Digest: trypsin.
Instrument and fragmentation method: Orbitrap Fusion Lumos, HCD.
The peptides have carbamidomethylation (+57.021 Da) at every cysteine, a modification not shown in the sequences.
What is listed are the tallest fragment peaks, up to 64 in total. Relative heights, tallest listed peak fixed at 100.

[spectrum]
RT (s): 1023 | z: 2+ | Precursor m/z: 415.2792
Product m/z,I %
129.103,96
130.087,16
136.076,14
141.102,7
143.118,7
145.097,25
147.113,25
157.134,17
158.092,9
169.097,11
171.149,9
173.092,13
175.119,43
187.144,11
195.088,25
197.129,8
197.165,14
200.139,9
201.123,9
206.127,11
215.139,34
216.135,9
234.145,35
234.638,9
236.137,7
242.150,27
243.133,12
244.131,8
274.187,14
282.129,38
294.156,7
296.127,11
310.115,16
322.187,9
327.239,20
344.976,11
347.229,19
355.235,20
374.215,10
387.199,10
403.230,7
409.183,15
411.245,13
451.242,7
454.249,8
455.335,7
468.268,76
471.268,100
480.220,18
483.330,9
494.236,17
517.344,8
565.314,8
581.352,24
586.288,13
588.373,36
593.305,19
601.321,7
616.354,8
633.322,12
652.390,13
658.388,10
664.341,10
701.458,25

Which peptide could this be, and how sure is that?
KLAGIISK
P(correct): 0.99
Close rivals: none in contention

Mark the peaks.
  129.103 y(1)-H2O
  130.087 y(1)-NH3
  147.113 y(1)
  216.135 y(2)-H2O
  234.145 y(2)
  347.229 y(3)
  455.335 a(5)
  483.330 b(5)
  588.373 y(6)
  701.458 y(7)
Further peaks fit a co-eluting peptide: ALHGDVAIGHVR, 3+, precursor 415.57. Ions: y(1) 175.119, y(2) 274.187, b(3) 322.187, y(3) 411.245, y(4) 468.268, b(5) 494.236, y(5) 581.352, b(6) 593.305, y(6) 652.390, b(7) 664.341